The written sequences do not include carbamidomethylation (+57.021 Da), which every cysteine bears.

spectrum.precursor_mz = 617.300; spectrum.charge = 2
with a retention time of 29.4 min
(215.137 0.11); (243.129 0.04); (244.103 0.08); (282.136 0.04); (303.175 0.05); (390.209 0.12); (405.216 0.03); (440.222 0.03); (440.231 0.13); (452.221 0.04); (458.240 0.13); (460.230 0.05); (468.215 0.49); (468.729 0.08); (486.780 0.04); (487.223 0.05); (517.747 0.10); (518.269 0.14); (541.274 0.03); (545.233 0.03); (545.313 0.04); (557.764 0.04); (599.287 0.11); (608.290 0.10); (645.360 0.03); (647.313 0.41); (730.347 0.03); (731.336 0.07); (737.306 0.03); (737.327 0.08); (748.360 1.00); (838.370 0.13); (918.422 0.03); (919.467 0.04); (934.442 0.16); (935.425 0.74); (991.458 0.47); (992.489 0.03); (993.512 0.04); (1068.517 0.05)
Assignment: ELGWTEQSQR
Certainty: 0.99
Chemical formula: C52H80N16O19
Monoisotopic mass: 1232.5786 Da
Share of listed intensity explained: 63%
Bond coverage: 7 of 9
Order taken from the database: E1-L2, Q9-R10
Fragment annotation:
mz,ion
215.137,a_2
243.129,b_2
303.175,y_2
390.209,y_3
458.240,internal-LGWT
468.215,b_4-H2O
487.223,y_8-H2O(2+)
518.269,y_4
545.233,internal-WTEQ
608.290,prec-H2O(2+)
647.313,y_5
730.347,y_6-H2O
731.336,y_6-NH3
748.360,y_6
934.442,y_7
991.458,y_8

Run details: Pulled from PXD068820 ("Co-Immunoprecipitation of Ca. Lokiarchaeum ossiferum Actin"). The biological material was derived from Candidatus Lokiarchaeum ossiferum. Sample details: material: formaldehyde-crosslinked cell lysate; treatment: anti-Lokiactin antibody pull-down; extract: immunoprecipitation, on-bead digest. Enzyme used for proteolysis: trypsin. The mass spectrometer used for acquisition was timsTOF HT.